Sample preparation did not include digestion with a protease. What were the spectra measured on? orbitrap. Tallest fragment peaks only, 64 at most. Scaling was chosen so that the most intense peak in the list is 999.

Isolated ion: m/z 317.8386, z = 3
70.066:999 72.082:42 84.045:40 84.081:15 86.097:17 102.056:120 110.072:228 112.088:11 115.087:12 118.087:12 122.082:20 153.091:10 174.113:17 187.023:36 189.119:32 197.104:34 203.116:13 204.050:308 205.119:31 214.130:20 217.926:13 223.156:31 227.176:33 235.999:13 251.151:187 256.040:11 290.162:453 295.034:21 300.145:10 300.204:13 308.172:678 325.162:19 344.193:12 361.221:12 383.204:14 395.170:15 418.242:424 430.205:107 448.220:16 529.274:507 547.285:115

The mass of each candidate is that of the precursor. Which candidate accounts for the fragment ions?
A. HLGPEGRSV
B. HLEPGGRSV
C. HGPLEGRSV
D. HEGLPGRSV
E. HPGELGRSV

A, HLGPEGRSV. The counts of b and y ions that match are 8 for A, 5 for B, 6 for C, 4 for D and 4 for E.

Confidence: secure, 99%
Fragment annotation:
70.066	imm(P)
72.082	imm(V)
84.045	imm(E-H2O)
86.097	imm(L/I)
102.056	imm(E)
110.072	imm(H)
112.088	imm(R-NH3)
118.087	y1
203.116	b4^2
205.119	y2
214.130	int. GR
223.156	a2
251.151	b2
290.162	b3-H2O
308.172	b3
344.193	y3-NH3
361.221	y3
418.242	y4
430.205	int. EGRS
529.274	y5-H2O
547.285	y5